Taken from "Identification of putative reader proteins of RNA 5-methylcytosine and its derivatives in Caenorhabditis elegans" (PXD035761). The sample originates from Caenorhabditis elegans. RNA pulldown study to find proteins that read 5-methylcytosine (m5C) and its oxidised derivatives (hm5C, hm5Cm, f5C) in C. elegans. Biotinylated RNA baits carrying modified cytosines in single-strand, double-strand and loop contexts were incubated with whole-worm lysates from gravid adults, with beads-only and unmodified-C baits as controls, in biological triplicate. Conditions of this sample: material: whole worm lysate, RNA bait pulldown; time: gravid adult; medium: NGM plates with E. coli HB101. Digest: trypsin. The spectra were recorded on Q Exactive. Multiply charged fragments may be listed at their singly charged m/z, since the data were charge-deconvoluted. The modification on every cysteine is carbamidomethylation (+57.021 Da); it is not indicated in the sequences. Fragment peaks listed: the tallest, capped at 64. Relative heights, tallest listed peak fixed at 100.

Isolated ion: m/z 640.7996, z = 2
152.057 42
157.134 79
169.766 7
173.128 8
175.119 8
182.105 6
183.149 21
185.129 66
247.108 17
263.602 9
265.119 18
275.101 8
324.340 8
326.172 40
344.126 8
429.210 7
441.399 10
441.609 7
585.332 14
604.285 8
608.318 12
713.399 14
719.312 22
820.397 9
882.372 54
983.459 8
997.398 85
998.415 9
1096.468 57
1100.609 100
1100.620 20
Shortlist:
1. ALVDYDEWNR, 99%
Monoisotopic mass: 1279.5833 Da | Mass error: +1.0 ppm | Cleavages seen: 6 of 9 | From protein: Nuclear pore complex protein 15 (npp-15, P34343) | Residues: 989-998 | Protein's organism: Caenorhabditis elegans | Observed mass: 1279.585 Da
Annotated peaks:
152.057 42 unknown
157.134 79 a2
169.766 7 unknown
173.128 8 unknown
175.119 8 y1
182.105 6 unknown
183.149 21 unknown
185.129 66 b2
247.108 17 unknown
263.602 9 unknown
265.119 18 unknown
275.101 8 unknown
324.340 8 unknown
326.172 40 unknown
344.126 8 unknown
429.210 7 unknown
441.399 10 unknown
441.609 7 unknown
585.332 14 unknown
604.285 8 y4
608.318 12 unknown
713.399 14 unknown
719.312 22 y5
820.397 9 unknown
882.372 54 y6
983.459 8 unknown
997.398 85 y7
998.415 9 unknown
1096.468 57 y8
1100.609 100 unknown
1100.620 20 unknown